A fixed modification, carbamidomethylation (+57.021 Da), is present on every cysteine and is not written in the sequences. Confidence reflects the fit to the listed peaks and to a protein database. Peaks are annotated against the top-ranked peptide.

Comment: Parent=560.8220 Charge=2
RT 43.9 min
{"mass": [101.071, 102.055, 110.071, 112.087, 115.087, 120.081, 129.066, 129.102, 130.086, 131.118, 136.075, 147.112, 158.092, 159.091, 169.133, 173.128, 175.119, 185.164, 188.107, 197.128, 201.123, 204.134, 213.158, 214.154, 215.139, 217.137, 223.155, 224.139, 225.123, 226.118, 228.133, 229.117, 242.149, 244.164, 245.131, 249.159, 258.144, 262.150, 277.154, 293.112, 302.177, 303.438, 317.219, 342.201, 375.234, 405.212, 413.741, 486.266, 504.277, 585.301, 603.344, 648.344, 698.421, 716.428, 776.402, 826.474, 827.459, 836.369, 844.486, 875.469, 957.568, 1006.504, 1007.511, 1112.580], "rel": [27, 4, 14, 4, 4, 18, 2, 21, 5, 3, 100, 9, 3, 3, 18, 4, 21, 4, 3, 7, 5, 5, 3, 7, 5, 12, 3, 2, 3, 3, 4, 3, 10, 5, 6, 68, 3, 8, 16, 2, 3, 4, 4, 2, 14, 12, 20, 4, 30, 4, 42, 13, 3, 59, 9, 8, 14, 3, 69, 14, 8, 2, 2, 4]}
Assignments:
m/z 175.119: y1
m/z 262.150: y2
m/z 375.234: y3
m/z 504.277: y4
m/z 603.344: y5
m/z 302.177: y5²⁺
m/z 716.428: y6
m/z 844.486: y7
m/z 957.568: y8
m/z 277.154: b2
m/z 405.212: b3
m/z 158.092: y1-NH3
m/z 486.266: y4-H2O
m/z 698.421: y6-H2O
m/z 826.474: y7-H2O
m/z 827.459: y7-NH3
m/z 413.741: y7-H2O²⁺
m/z 249.159: a2
m/z 173.128: IS-CO internal
m/z 185.164: LV-CO internal
m/z 201.123: IS internal
m/z 213.158: LV internal
m/z 214.154: LQ-CO internal
m/z 229.117: VE internal
m/z 242.149: LQ internal
m/z 342.201: LVE internal
m/z 101.071: immonium Q
m/z 102.055: immonium E
m/z 112.087: immonium R-NH3
m/z 136.075: immonium Y
Candidates:
- YLQLVEISR (confidence 0.99)
Modifications: none; Elemental formula: C51H85N13O15; Monoisotopic mass: 1119.6288 Da; Share of listed intensity explained: 72%; Cleavages seen: 8 of 8; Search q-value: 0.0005; Protein match: Alpha-2-HS-glycoprotein (AHSG, P12763); Observed mass: 1119.629 Da; Cleavage: one end was not made by the enzyme

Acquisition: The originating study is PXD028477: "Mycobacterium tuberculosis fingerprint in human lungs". The study covers Homo sapiens and Mycobacterium tuberculosis H37Rv. Conditions of this sample: material: exhaled breath condensate; extract: total protein, trypsin digest. Enzymatic digestion was performed using trypsin. Recorded on Q Exactive HF-X.